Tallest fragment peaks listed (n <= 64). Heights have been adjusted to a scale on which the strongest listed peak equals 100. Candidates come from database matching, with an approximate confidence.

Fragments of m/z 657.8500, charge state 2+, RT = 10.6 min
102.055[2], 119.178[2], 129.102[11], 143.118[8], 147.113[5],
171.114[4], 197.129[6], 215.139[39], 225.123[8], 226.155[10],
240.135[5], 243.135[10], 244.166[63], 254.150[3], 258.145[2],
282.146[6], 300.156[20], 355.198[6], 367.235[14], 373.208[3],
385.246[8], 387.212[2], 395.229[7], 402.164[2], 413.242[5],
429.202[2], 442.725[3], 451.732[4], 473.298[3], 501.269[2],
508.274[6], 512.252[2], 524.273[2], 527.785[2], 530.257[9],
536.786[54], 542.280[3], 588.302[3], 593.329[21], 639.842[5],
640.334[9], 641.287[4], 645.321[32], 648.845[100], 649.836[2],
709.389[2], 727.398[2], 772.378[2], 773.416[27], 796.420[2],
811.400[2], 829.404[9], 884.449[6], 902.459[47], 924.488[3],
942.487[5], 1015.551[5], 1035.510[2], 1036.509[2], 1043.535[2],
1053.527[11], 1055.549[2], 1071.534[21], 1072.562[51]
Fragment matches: a1 102.055 | y1-H2O 129.102 | int IG-CO 143.118 | y1 147.113 | int IG 171.114 | a2 215.139 | b2-H2O 225.123 | y2-H2O 226.155 | int EK-H2O 240.135 | b2 243.135 | y2 244.166 | int EK 258.145 | b3-H2O 282.146 | b3 300.156 | y3-H2O 355.198 | y3 373.208 | a4 385.246 | y7++ 387.212 | b4-H2O 395.229 | int GSQE 402.164 | b4 413.242 | y8-H2O++ 442.725 | y8++ 451.732 | y4 501.269 | y9++ 508.274 | b5-H2O 524.273 | y10-H2O++ 527.785 | y10++ 536.786 | b5 542.280 | y5 588.302 | y11++ 593.329 | y6 645.321 | precursor-H2O++ 648.845 | b7-H2O 709.389 | b7 727.398 | y7 773.416 | b8-H2O 796.420 | y8-H2O 884.449 | y8 902.459 | b9-H2O 924.488 | b9 942.487 | y9 1015.551 | a10 1043.535 | b10-H2O 1053.527 | y10-NH3 1055.549 | b10 1071.534 | y10 1072.562
Leading candidate: EIGIEKGSQEPK
Estimated confidence: medium, 75%
Alternative assignments: ELGIEKGSQEPK (very low, 25%)
The I/L forms fit the peaks equally well.

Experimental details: The study covers Nitratidesulfovibrio vulgaris str. Hildenborough and Methanococcus maripaludis S2. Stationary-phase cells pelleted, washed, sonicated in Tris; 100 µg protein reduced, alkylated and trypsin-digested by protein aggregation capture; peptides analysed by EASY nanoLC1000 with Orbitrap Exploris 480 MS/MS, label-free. The sample: treatment: monoculture; material: whole cells; medium: CCMA medium, anaerobic, 37 °C; time: stationary phase. Proteins were digested with trypsin. Spectra from Orbitrap Exploris 480, fragmentation method HCD.